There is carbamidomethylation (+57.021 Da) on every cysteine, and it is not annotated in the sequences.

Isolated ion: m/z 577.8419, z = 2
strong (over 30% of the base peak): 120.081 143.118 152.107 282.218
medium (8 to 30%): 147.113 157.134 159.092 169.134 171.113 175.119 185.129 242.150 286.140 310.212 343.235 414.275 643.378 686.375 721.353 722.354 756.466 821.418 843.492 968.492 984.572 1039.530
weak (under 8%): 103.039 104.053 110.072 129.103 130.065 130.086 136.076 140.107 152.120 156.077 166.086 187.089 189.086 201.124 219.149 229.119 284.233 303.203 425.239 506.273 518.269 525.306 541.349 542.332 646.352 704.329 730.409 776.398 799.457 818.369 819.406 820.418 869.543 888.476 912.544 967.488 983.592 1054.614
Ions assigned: 147.113 = y1 | 343.235 = y2 | 414.275 = y3 | 542.332 = y4 | 643.378 = y5 | 756.466 = y6 | 869.543 = y7 | 984.572 = y8 | 171.113 = b2 | 286.140 = b3 | 129.103 = y1-H2O | 130.086 = y1-NH3 | 525.306 = y4-NH3 | 143.118 = a2
Putative peptide: AVDLLTQAK(cr)K - secure, 99%
Mods: crotonylation on K9
Monoisotopic mass: 1153.6707 Da
Precursor mass error: -1.2 ppm
Explained intensity: 26%
Backbone bonds with an ion: 8 of 9
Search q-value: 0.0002
Source protein: HTH-type transcriptional regulator HexR (hexR, P46118)
Residues: 121-130
Precursor neutral mass: 1153.669 Da

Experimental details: Source species: Escherichia coli. Proteolysis was carried out with trypsin. Instrument: Q Exactive (fragmentation by HCD).